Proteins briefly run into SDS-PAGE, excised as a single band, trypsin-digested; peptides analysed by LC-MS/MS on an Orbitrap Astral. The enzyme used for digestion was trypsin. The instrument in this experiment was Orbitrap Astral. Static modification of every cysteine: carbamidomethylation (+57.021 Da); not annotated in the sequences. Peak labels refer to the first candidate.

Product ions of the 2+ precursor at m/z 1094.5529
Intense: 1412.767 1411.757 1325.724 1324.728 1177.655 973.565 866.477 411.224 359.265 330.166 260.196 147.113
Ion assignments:
mz,ion
973.565,y_10
260.196,y_2
1177.655,y_12
359.265,y_3
1325.724,y_13 M+1
411.224,b_4-H2O
330.166,b_3
147.113,y_1
1412.767,y_14 M+1
1411.757,y_14
1324.728,y_13
Leading candidate: IDTVM[Oxidation]SNSFGFGGTNATLVLK
Reliability: medium
Alternative assignments: LDTVM[Oxidation]SNSFGFGGTNATLVLK [very low]
I/L variants: identical fragment masses.
Observed mass: 2187.091 Da